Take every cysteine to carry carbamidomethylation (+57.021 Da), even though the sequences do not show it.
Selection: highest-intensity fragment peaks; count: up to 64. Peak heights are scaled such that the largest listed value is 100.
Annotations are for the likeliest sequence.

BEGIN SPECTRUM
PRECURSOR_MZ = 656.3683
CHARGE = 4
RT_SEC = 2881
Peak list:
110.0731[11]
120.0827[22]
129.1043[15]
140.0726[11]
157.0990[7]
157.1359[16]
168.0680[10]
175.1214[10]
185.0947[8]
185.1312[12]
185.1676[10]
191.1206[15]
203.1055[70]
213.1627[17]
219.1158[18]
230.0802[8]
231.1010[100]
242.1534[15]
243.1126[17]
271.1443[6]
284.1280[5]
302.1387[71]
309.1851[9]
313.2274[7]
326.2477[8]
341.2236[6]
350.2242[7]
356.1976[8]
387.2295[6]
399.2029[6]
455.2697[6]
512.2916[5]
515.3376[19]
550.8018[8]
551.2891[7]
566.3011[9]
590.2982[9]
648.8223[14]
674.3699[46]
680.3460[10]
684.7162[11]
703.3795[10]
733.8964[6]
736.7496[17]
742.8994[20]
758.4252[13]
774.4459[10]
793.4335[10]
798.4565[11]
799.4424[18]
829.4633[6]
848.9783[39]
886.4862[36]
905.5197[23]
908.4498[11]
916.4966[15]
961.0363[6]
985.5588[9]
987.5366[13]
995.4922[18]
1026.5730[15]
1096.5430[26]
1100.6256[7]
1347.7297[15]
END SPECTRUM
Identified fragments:
y1+ 175.1214
y5+ 515.3376
y8+ 758.4252
y9+ 829.4633
y10+ 886.4862
y11+ 985.5588
y15+ 1347.7297
y15++ 674.3699
y16++ 742.8994
y17++ 799.4424
y18++ 848.9783
y19++ 905.5197
y21++ 1026.5730
y21+++ 684.7162
y23+++ 736.7496
y24+++ 774.4459
b2+ 231.1010
b3+ 302.1387
b22+++ 703.3795
y16-H2O++ 733.8964
y20-NH3++ 961.0363
b3-H2O+ 284.1280
a2+ 203.1055
internal GV-CO 129.1043
internal GV 157.0990
internal AL-CO 157.1359
internal AL 185.1312
internal QI 242.1534
internal NQ 243.1126
internal GVN 271.1443
internal QIV 341.2236
internal VLH 350.2242
internal NQI 356.1976
internal GVNQ 399.2029
internal VNQI 455.2697
immonium H 110.0731
ID: TEALGVNQIVLHPGAHVGAGADVGIAR
Match probability: 99%
Monoisotopic mass: 2621.4038 Da; Mass error: +15.4 ppm; Species: Brochothrix thermosphacta; Precursor neutral mass: 2621.444 Da; Residues the ladder does not order: T1-E2, G5-V6, N7-Q8, P13-H16, G20-D22, V23-A26
Probably mixed in: VLLAGGVIGQETR [z=2] - b2+ 213.1627, b3+ 326.2477, y5+ 590.2982, y9+ 916.4966, y10+ 987.5366, y11+ 1100.6256

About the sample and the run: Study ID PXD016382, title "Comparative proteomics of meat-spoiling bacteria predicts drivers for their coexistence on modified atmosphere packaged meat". Experimental condition: material: bacterial cells; medium: meat simulation medium; time: exponential growth phase. Protease for the digest: trypsin. Acquired on Q Exactive HF-X with HCD.